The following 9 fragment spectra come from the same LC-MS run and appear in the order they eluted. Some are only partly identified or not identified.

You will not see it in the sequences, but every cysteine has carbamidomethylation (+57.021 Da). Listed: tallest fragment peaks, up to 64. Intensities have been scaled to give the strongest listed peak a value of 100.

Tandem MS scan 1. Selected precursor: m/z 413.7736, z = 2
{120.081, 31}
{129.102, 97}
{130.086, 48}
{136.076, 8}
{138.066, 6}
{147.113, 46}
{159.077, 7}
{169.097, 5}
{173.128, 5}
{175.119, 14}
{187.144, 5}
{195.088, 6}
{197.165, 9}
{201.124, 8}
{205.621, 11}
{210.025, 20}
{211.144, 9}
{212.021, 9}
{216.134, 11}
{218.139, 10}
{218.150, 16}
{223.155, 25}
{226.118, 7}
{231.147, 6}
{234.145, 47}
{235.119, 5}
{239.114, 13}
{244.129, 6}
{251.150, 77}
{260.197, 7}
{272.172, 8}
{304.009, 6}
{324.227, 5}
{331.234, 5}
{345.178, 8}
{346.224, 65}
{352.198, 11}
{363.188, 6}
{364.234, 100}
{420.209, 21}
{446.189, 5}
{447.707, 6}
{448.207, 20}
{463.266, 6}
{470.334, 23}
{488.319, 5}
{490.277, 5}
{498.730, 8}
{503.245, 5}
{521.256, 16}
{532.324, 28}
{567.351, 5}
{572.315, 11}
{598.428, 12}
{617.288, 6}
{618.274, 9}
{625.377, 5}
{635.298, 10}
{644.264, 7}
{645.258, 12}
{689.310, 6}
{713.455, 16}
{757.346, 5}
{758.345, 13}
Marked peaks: 147.11 y1 | 260.20 y2 | 470.33 y4 | 598.43 y5 | 713.46 y6 | 567.35 b5 | 129.10 y1-18 | 130.09 y1-17 | 201.12 a2
Interpretation: IDKPILK
Confidence: 85%
PTMs: none | Mass error: +0.3 ppm | Bonds covered: 5 of 6 | Precursor neutral mass: 825.533 Da

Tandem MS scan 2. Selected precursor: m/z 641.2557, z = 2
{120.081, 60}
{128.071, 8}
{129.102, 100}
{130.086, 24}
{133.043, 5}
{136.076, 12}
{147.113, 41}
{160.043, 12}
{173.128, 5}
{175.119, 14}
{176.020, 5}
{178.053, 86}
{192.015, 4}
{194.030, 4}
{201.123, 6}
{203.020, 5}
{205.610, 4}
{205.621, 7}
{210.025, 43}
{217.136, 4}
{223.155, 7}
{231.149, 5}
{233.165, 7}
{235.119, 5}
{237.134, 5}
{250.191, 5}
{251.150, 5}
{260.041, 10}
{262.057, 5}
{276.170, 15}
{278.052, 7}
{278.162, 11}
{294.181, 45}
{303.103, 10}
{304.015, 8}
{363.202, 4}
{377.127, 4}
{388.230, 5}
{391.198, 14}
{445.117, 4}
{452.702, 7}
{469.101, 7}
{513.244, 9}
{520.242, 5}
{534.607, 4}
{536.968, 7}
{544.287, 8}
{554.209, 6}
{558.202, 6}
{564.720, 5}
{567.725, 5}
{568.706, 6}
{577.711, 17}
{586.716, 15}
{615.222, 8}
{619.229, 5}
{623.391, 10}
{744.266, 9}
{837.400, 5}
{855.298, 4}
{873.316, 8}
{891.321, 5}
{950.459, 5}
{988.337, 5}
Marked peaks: none
Interpretation: unassigned
Precursor neutral mass: 1280.497 Da

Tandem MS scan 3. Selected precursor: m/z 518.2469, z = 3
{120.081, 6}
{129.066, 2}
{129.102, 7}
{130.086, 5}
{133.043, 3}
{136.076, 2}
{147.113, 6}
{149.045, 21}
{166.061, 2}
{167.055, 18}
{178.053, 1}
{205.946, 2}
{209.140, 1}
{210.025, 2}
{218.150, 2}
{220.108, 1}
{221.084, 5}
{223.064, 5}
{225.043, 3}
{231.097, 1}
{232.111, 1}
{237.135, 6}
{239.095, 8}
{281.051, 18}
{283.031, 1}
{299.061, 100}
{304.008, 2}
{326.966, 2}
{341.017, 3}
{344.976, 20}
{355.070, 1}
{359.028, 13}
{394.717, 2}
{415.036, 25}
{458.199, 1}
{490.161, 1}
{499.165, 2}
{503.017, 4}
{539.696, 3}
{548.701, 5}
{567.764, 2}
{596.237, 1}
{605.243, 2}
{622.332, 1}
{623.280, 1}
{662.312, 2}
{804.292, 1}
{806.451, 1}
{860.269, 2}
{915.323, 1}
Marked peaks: 147.11 y1 | 662.31 y10(2+) | 129.10 y1-18 | 130.09 y1-17 | 120.08 imm. F | 133.04 imm. C(cam)
Interpretation: TQQDRPEICFMK
Confidence: 60%
Precursor neutral mass: 1551.719 Da

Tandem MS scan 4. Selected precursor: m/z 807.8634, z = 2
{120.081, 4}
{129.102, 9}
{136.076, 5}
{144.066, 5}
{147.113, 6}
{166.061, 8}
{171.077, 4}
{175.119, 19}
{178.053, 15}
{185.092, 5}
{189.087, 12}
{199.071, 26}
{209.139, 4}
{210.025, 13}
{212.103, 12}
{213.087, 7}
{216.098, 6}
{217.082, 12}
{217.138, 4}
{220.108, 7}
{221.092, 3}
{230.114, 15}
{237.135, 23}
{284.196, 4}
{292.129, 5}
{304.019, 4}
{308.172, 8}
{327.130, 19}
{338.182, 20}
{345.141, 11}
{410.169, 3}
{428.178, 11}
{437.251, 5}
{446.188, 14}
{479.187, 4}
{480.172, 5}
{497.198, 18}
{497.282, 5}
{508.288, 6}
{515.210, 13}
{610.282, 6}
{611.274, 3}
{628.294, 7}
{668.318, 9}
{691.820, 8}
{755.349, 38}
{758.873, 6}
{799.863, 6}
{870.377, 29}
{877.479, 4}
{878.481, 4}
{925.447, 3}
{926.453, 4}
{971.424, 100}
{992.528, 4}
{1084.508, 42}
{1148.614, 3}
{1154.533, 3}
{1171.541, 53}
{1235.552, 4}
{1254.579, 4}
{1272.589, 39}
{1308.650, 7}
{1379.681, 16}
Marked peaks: none
Interpretation: no confident match
Precursor neutral mass: 1613.712 Da

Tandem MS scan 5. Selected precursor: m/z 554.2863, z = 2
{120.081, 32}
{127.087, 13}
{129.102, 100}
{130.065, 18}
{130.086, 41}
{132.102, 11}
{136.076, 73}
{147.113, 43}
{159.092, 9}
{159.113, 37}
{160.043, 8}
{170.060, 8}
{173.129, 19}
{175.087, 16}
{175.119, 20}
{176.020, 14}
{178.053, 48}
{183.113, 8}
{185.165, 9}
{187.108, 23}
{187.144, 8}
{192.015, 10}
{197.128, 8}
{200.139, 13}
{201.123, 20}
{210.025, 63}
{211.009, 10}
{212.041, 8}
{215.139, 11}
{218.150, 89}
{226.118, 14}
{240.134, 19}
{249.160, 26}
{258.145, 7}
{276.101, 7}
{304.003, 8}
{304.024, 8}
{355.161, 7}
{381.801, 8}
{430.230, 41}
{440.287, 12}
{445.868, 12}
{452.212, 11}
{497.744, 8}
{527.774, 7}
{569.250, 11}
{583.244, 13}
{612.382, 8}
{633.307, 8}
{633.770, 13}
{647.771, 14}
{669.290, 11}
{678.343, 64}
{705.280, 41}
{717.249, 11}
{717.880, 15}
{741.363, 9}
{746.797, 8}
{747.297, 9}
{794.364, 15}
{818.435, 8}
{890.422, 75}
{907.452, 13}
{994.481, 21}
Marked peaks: 147.11 y1 | 218.15 y2 | 258.15 b2 | 890.42 b7 | 129.10 y1-18 | 130.09 y1-17 | 200.14 y2-18 | 201.12 y2-17 | 240.13 b2-18 | 355.16 b3-18 | 120.08 imm. F
Interpretation: KEDLEFQAK
Confidence: 40%
Could also be: LSDGFVAAEAK 5%
Precursor neutral mass: 1106.558 Da

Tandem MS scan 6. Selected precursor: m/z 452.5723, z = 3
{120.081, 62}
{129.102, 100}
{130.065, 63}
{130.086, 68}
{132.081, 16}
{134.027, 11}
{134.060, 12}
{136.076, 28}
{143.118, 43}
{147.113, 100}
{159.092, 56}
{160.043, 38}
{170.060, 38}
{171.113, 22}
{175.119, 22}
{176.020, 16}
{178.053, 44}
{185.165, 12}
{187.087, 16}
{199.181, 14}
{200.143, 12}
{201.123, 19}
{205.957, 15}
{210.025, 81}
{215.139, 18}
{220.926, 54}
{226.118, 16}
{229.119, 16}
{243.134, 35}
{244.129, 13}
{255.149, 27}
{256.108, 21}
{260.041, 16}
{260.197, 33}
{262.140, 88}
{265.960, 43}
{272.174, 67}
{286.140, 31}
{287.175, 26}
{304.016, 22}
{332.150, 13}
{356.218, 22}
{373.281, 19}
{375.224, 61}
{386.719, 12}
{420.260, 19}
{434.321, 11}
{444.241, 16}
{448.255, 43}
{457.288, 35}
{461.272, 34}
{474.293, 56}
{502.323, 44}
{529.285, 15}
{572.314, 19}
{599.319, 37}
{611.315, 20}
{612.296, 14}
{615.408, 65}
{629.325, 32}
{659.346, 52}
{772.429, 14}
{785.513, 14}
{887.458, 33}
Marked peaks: none
Interpretation: unidentified
Precursor neutral mass: 1354.695 Da

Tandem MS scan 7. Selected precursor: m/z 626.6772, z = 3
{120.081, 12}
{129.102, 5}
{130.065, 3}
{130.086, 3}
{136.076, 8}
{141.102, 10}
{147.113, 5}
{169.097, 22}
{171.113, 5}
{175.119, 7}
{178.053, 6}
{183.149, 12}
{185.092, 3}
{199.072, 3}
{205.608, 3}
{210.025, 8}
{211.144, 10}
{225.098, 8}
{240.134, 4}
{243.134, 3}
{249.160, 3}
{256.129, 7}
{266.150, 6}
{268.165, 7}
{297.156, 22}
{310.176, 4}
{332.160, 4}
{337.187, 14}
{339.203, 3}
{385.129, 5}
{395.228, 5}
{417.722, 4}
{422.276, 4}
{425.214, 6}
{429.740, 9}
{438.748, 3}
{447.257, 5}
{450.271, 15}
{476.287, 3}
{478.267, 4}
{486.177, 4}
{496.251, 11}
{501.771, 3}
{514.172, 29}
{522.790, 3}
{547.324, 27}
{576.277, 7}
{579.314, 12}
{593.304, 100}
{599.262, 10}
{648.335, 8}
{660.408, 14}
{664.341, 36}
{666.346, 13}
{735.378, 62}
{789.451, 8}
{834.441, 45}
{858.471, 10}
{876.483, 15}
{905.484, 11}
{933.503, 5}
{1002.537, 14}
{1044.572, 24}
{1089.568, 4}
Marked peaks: none
Interpretation: unassigned
Precursor neutral mass: 1877.010 Da

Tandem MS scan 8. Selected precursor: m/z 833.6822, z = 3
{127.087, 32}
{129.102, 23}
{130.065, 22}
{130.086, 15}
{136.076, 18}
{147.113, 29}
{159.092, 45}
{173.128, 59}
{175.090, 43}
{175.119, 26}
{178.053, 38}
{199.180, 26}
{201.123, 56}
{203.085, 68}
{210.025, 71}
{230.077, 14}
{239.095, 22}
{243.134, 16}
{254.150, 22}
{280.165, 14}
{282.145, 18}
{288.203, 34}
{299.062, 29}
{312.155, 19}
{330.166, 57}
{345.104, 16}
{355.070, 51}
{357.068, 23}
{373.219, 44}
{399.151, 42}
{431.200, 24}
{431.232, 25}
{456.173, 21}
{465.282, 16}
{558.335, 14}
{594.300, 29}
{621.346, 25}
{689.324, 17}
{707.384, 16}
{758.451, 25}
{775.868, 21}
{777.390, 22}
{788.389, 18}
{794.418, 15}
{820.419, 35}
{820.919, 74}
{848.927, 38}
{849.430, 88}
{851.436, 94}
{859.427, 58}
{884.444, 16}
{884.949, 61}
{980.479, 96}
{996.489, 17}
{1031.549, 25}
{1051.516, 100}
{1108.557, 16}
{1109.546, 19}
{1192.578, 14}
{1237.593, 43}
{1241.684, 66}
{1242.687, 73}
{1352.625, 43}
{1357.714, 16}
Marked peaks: none
Interpretation: unassigned
Precursor neutral mass: 2498.025 Da
Some peaks fit a peptide that may have been co-isolated: SLELSSLAGPGEDPLSADSLGKPTR (3+), giving 175.12 y1 | 201.12 b2 | 330.17 b3 | 373.22 y3 | 558.34 y5 | 758.45 y7 | 1031.55 y10 | 1241.68 y12

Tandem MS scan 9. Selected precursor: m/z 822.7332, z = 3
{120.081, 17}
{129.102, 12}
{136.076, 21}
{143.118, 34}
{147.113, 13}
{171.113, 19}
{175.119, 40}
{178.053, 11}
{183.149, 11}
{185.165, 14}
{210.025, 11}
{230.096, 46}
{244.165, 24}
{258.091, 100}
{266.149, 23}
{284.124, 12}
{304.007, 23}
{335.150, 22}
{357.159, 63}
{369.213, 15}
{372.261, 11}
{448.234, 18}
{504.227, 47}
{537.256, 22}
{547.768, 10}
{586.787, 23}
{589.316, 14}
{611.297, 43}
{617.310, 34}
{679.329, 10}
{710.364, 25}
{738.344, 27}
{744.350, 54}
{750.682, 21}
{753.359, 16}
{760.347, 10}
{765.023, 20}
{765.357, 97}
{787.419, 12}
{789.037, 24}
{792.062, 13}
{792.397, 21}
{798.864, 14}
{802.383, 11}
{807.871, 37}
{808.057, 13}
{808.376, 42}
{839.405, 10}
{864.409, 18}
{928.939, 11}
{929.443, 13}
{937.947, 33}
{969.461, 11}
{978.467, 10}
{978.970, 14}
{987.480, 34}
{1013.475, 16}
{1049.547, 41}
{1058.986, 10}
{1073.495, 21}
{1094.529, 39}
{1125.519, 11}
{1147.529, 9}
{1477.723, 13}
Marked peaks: none
Interpretation: none found
Precursor neutral mass: 2465.178 Da

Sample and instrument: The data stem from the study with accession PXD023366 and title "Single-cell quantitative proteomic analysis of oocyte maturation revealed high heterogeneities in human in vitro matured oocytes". The sample was taken from Homo sapiens. Recorded for this sample: material: oocyte (single cell); time: metaphase II; treatment: in vitro maturation. enzyme=trypsin. Recorded with HCD fragmentation (instrument: Q Exactive HF).